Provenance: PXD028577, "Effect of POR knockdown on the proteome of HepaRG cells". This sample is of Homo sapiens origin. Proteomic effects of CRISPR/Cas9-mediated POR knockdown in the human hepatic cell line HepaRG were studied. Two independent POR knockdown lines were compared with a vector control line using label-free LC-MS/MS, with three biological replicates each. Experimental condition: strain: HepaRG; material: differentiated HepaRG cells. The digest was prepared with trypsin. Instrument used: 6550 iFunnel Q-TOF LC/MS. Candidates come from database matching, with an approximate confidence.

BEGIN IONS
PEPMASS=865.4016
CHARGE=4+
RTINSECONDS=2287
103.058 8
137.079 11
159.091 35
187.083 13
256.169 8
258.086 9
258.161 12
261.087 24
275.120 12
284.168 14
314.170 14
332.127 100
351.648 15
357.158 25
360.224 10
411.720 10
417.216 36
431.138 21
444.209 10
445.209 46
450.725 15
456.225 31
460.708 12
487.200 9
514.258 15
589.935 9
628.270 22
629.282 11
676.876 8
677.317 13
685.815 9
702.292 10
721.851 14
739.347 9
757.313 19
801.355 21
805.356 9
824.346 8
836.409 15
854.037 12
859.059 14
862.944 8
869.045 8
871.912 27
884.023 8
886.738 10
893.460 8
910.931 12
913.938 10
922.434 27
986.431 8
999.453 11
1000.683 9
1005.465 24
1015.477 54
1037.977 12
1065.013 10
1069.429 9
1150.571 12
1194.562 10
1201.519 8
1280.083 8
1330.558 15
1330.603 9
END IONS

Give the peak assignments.
284.168: y2, 836.409: y7, 1150.571: y10, 514.258: y13+++, 871.912: y15++, 922.434: y16++, 1015.477: y17++, 677.317: y17+++, 1065.013: y18++, 1280.083: y22++, 886.738: y23+++, 1005.465: y26+++, 261.087: b2, 332.127: b3, 445.209: b4, 702.292: b6, 801.355: b7, 1201.519: b11, 1330.558: b12, 913.938: y16-NH3++, 417.216: a4, 314.170: EAI internal, 357.158: PC[+57.0215]V internal, 431.138: GDEE internal, 456.225: PC[+57.0215]VV internal, 628.270: PC[+57.0215]VVGD internal, 159.091: imm(W)

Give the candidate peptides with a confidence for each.
1. MEAIPC[+57.0215]VVGDEEVWTSDVQYQVSPFNHGHK (confidence 0.99)

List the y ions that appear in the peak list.
y2, y7, y10, y13, y15, y16, y17, y18, y22, y23 and y26.

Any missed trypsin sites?
Zero.

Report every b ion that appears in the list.
b2, b3, b4, b6, b7, b11 and b12.

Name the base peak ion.
m/z: 332.127 | Ion: b3 | Description: the first 3 residues (MEA), charge 1+